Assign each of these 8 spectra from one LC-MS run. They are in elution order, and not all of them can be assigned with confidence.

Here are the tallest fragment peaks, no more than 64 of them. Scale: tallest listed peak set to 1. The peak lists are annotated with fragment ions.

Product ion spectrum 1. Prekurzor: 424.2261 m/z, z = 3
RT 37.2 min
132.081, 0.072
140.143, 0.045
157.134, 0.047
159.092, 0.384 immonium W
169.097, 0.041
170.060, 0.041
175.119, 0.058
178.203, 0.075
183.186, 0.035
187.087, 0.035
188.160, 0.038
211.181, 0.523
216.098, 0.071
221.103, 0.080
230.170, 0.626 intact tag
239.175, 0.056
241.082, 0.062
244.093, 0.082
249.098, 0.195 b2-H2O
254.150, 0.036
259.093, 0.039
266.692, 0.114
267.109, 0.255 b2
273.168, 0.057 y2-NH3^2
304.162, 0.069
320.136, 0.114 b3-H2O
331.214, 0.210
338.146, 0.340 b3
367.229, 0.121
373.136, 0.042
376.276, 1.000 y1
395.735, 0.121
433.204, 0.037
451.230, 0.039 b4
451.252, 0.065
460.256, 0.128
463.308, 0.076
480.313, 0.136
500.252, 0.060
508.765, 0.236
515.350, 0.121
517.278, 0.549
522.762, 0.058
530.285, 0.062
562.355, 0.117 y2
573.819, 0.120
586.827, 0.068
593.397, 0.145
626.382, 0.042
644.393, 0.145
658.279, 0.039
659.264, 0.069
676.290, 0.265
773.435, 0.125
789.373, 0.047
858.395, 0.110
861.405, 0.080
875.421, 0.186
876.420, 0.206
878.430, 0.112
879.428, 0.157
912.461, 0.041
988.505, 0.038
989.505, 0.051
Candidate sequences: {"EHAIEEWK(tmt)": "secure, 98%"}
Modifications: a TMT 6/10/11-plex tag on K8

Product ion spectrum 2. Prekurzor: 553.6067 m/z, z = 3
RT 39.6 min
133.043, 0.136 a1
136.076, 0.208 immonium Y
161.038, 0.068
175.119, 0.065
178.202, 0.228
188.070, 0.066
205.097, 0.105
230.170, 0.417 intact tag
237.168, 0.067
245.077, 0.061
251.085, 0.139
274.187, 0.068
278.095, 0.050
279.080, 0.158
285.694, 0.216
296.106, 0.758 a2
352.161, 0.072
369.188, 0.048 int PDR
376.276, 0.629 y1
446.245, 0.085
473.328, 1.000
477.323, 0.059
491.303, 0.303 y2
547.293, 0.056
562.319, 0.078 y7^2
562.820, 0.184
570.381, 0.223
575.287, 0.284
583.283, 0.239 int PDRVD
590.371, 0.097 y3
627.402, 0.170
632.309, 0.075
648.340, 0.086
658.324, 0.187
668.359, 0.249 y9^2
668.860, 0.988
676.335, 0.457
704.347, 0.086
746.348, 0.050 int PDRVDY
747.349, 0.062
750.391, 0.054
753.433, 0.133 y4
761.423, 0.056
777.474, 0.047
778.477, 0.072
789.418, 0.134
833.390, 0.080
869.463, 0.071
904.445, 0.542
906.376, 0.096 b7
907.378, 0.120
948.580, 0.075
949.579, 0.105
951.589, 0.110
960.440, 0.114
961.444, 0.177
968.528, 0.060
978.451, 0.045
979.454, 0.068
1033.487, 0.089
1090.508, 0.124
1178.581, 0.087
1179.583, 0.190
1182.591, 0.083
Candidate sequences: {"C(cam)YPDRVDYVDK(tmt)": "secure, 99%"}
Modifications: carbamidomethylation on C1 and a TMT 6/10/11-plex tag on K11

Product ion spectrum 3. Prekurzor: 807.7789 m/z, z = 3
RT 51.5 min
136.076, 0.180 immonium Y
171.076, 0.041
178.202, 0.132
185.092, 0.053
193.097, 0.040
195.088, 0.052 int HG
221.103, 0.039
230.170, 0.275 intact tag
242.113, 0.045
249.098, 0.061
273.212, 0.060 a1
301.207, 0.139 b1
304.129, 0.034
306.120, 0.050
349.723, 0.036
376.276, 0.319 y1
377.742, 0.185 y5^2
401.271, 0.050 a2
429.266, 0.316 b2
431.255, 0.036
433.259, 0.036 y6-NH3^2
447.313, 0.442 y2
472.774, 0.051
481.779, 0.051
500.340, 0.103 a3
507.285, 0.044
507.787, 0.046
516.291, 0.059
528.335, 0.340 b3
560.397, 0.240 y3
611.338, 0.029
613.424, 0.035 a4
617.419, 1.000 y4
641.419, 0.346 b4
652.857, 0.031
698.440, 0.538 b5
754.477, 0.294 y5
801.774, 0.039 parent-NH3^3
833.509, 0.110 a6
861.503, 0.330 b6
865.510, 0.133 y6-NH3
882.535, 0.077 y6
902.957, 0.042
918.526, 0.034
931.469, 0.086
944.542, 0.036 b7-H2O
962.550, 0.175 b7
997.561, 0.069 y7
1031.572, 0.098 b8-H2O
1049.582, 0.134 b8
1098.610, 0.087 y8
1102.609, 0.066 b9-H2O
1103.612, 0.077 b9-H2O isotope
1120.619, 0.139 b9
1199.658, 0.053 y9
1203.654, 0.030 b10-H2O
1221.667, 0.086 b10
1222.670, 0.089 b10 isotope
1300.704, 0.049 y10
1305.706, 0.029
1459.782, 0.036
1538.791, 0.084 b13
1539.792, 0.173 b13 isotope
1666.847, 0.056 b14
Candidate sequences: {"(tmt)-AQVLGYTSATTTDQHGLAK(tmt) selected as M+1": "secure, 99%"}
Modifications: a TMT 6/10/11-plex tag on the N-terminus and a TMT 6/10/11-plex tag on K19

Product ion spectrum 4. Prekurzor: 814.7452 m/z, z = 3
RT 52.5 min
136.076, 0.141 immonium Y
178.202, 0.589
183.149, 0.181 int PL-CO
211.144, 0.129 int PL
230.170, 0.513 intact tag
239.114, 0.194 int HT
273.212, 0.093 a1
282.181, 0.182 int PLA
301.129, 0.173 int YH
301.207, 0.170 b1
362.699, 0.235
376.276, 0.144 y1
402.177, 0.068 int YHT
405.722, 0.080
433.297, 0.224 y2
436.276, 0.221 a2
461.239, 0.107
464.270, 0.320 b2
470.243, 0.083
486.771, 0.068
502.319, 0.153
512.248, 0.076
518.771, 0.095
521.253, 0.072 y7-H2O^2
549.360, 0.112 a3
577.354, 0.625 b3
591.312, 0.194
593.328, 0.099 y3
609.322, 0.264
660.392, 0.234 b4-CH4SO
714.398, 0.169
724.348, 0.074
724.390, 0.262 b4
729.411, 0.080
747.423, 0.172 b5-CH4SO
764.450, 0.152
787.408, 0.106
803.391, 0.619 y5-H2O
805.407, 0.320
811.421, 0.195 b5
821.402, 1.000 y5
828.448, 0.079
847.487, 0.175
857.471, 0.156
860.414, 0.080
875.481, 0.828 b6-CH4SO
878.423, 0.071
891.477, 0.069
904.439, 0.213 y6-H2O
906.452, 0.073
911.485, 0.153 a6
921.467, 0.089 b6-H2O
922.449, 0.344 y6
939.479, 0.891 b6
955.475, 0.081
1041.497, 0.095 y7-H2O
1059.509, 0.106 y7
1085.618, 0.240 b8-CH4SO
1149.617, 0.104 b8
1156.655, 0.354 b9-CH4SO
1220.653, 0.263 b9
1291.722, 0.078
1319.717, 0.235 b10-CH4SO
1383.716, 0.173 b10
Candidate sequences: {"(tmt)-AYLM(ox)SQPLAYHTP(ox)DC(cam)GK(tmt)": "uncertain, 45%", "(tmt)-AYLM(ox)SQPLAYH(ox)TPDC(cam)GK(tmt)": "outside chance, 10%", "another sequence or form": "uncertain, 45%"}
Positional isomers that this scan does not fully resolve.

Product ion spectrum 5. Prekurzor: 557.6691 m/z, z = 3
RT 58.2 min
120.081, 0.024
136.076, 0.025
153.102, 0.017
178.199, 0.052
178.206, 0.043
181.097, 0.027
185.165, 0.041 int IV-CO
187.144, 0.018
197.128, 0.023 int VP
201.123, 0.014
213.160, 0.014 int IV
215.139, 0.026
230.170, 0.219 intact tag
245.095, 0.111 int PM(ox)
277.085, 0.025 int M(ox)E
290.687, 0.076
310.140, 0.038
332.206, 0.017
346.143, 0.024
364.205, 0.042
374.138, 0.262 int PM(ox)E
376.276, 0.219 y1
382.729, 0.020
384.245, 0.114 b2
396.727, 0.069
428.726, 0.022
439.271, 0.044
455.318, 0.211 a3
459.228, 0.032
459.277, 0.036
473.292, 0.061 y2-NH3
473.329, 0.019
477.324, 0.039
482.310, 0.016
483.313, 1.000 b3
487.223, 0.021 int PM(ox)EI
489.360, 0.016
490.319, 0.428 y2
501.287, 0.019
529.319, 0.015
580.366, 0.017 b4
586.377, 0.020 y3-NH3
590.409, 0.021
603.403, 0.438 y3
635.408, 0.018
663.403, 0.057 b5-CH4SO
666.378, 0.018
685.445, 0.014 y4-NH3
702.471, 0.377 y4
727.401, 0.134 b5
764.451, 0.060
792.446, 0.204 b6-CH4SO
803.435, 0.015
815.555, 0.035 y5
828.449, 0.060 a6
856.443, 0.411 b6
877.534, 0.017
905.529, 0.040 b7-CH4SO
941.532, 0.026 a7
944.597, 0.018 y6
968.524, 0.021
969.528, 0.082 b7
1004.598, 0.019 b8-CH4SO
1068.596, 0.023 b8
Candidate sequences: {"(tmt)-PGVPM(ox)EIVLNK(tmt)": "secure, 99%"}
Modifications: a TMT 6/10/11-plex tag on the N-terminus, oxidation on M5 and a TMT 6/10/11-plex tag on K11

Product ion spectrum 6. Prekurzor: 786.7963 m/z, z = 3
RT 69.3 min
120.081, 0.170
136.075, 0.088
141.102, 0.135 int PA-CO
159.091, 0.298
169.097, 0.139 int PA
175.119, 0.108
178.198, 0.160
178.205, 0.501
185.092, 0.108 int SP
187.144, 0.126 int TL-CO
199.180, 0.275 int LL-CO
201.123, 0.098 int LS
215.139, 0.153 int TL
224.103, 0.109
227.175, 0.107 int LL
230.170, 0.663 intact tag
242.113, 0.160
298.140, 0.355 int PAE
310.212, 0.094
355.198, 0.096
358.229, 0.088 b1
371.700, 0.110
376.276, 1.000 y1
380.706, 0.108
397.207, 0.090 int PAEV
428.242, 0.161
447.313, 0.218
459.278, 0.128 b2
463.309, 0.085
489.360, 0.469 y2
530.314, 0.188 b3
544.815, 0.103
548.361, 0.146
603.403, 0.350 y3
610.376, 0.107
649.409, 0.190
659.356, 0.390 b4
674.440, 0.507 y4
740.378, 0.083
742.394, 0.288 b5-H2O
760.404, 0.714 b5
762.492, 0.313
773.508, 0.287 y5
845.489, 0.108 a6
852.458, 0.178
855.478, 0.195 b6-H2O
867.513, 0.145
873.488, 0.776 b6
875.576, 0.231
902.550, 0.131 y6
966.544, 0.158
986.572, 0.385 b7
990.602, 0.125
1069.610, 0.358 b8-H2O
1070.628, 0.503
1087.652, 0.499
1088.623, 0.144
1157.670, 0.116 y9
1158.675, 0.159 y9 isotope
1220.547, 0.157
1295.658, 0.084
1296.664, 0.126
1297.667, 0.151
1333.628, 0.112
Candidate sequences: {"(tmt)-QTAETLLTLSPAEVANLK(tmt) selected as M+1": "secure, 99%"}
Modifications: a TMT 6/10/11-plex tag on the N-terminus and a TMT 6/10/11-plex tag on K18

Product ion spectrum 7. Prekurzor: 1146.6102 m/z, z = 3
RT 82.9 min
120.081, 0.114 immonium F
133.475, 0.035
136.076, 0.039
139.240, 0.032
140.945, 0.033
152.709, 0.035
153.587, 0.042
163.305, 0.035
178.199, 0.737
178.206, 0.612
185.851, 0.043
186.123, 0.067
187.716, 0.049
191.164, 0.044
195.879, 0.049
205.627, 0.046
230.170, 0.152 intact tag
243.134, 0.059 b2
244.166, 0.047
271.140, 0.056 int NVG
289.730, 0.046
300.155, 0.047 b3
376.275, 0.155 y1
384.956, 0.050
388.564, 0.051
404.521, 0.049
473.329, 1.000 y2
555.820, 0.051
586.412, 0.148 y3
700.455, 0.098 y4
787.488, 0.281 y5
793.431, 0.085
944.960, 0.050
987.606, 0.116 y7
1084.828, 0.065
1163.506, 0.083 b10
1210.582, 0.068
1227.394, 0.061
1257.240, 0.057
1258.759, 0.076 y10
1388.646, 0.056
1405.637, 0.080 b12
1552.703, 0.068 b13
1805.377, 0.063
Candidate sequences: {"IEGLTDEFEELEFLSTINVGLTSISNLPK(tmt)": "probable, 90%"}
Modifications: a TMT 6/10/11-plex tag on K29

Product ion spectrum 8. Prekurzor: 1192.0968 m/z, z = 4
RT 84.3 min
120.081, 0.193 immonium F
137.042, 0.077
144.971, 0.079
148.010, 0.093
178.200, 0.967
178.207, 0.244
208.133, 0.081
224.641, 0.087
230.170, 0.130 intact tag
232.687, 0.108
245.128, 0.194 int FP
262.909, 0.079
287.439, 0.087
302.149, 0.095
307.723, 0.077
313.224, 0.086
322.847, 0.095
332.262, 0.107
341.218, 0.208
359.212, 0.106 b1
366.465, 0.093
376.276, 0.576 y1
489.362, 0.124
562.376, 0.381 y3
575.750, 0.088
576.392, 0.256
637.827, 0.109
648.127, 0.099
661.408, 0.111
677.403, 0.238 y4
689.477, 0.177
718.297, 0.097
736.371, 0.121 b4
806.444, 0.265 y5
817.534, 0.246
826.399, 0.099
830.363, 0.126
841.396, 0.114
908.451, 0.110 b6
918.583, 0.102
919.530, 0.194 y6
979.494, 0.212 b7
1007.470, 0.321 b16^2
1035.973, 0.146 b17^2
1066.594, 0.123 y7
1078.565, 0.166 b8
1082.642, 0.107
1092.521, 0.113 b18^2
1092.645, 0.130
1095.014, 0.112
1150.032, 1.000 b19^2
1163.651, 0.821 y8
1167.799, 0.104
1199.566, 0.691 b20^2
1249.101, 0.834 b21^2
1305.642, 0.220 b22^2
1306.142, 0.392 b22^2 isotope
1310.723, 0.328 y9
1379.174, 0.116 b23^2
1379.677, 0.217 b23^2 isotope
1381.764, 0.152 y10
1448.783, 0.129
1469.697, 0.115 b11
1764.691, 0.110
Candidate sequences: {"(tmt)-EFTETAAVFEDGSREDGIDVVIFATGYSFAFPFLEDSVK(tmt) selected as M+1": "secure, 99%"}
Modifications: a TMT 6/10/11-plex tag on the N-terminus and a TMT 6/10/11-plex tag on K39

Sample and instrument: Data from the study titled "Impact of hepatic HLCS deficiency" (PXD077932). The sample comes from Mus musculus. Sample details: run type: fraction series; material: liver; genotype: Hlcs floxed; time: 24 h fasted; tmt mix: eGFP-injected control and iCre-injected Hlcs liver knockout; fraction: 7. Proteins were subjected to digestion with trypsin. The fragmentation method was HCD, and the measurements were made on Orbitrap Fusion Lumos.